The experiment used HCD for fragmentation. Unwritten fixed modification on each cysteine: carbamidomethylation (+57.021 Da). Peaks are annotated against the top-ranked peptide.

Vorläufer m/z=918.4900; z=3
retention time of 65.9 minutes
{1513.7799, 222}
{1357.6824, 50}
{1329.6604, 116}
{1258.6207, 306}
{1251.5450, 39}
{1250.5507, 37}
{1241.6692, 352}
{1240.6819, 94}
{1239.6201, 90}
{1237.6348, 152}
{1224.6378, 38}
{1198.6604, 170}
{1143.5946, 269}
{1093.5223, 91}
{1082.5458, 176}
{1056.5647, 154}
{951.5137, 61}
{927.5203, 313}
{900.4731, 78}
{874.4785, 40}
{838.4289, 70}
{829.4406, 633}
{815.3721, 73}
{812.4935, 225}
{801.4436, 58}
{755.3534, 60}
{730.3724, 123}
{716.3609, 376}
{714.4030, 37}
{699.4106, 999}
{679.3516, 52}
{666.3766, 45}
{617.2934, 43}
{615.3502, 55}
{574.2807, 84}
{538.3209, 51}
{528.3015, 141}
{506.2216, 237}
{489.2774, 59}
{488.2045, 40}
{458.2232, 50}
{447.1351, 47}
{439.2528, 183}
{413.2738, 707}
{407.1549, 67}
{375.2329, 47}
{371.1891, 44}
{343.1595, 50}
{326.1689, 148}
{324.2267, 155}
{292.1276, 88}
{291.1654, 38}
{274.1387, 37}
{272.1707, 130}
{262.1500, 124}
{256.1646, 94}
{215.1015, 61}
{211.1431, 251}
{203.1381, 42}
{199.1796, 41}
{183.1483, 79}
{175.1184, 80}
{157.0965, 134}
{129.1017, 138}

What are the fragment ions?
{"175.1184": "y1 +R", "262.1500": "y2 +S", "375.2329": "y3 +I", "489.2774": "y4 +N", "699.4106": "y6 +PL", "812.4935": "y7 +L", "927.5203": "y8 +D", "1056.5647": "y9 +E", "1143.5946": "y10 +S", "1258.6207": "y11 +D", "1357.6824": "y12 +V", "679.3516": "y12++", "1513.7799": "y14 +GV", "324.2267": "b3 +LIP", "199.1796": "a2", "256.1646": "int GVV", "326.1689": "int DLP", "371.1891": "int GVVD", "439.2528": "int DLPL", "447.1351": "int DSED", "617.2934": "int PEYLN"}

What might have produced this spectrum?
#1 LIPEYLNFIHGVVDSEDLPLNISR	good

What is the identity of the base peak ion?
Peak m/z 699.4106 -> y6: the last 6 residues (PLNISR), charge 1+.

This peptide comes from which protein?
Putative heat shock protein HSP 90-beta-3 (HSP90AB3P, Q58FF7), residues 311 to 334.